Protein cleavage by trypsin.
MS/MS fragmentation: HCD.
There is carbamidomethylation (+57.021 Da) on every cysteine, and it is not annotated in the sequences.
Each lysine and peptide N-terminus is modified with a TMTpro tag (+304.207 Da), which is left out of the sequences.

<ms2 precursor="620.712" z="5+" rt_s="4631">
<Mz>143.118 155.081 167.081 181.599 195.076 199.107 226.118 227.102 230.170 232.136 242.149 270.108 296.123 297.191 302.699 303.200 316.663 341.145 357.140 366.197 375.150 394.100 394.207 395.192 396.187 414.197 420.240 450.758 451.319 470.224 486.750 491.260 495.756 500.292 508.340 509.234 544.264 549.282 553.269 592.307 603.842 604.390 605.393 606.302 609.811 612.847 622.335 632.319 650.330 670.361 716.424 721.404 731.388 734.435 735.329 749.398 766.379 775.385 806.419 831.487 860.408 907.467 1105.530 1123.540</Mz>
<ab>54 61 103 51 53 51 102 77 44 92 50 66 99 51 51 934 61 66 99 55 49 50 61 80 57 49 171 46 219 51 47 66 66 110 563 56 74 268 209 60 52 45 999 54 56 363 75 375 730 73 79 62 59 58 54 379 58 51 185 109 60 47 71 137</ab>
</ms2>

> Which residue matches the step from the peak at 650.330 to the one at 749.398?
The residue mass of valine (V) is 99.068, which matches the gap of 99.068.

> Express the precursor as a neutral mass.
From (m/z − 1.00728) × 5 we get 3098.524 Da.

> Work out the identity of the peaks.
451.319	y1 +K
508.340	y2 +G
605.393	y3 +P
303.200	y3^2+
734.435	y4 +E
831.487	y5 +P
420.240	b1 +D
549.282	b2 +E
650.330	b3 +T
749.398	b4 +V
806.419	b5 +G
907.467	b6 +T
1123.540	b8 +TD
716.424	y4-H2O
450.758	y6-H3PO4^2+
500.292	y7-H3PO4^2+
612.847	y10-H3PO4^2+
670.361	y11-H3PO4^2+
632.319	b3-H2O
731.388	b4-H2O
1105.530	b8-H2O
622.335	a3
721.404	a4
155.081	int(PG)
199.107	int(PE-CO)
226.118	int(PGA)
227.102	int(PE)
242.149	int(LQ)
270.108	int(DPG)
341.145	int(DPGA)
375.150	int(GTTD)
394.100	int(S(ph)PE)
414.197	int(QGID)

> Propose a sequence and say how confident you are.
1. DETVGTTDLQQGIDPGAVS(ph)PEPGK (0.99)

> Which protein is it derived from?
Myosin light chain kinase 3 (Mylk3, Q3UIZ8), residues 414 to 437.

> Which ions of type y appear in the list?
y1, y2, y3, y4 and y5.

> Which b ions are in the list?
b1, b2, b3, b4, b5, b6 and b8.